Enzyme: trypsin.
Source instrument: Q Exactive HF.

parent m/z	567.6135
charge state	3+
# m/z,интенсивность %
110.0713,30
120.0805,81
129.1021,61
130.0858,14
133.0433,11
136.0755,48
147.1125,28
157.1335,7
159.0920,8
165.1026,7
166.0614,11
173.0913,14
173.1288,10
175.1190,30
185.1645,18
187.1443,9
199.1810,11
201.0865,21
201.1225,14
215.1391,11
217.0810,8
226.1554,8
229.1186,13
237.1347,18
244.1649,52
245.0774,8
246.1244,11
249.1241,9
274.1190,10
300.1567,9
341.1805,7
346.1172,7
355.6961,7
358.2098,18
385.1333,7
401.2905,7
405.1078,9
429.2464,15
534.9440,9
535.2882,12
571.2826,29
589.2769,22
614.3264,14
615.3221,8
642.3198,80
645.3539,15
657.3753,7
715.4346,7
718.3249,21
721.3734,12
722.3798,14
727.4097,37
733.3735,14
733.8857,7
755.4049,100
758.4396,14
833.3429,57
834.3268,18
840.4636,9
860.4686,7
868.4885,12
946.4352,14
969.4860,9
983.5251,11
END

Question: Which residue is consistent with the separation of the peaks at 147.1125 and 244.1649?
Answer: For a gap of 97.0524, the match is proline (P), with residue mass 97.0528.

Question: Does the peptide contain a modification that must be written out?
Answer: Yes, the peptide bears carbamidomethylation on C11.

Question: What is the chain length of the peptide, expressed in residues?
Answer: The peptide has 15 residues.

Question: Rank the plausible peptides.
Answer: DGRLEALLDEC(+57.02)ANPK
Estimated confidence: very strong

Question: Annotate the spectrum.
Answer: [(129.1021, "y1-H2O"), (130.0858, "y1-NH3"), (133.0433, "C(cam) immonium"), (147.1125, "y1"), (226.1554, "y2-H2O"), (244.1649, "y2"), (341.1805, "y3-NH3"), (346.1172, "int C(+57.02)AN"), (358.2098, "y3"), (405.1078, "int DEC(+57.02)"), (429.2464, "y4"), (571.2826, "b5"), (589.2769, "y5"), (614.3264, "a6"), (642.3198, "b6"), (718.3249, "y6"), (727.4097, "a7"), (755.4049, "b7"), (833.3429, "y7"), (868.4885, "b8"), (946.4352, "y8"), (983.5251, "b9")]

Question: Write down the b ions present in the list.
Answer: b5, b6, b7, b8 and b9.

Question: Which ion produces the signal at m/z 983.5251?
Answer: The peak at m/z 983.5251 belongs to b9, i.e. the first 9 residues (DGRLEALLD), charge 1+.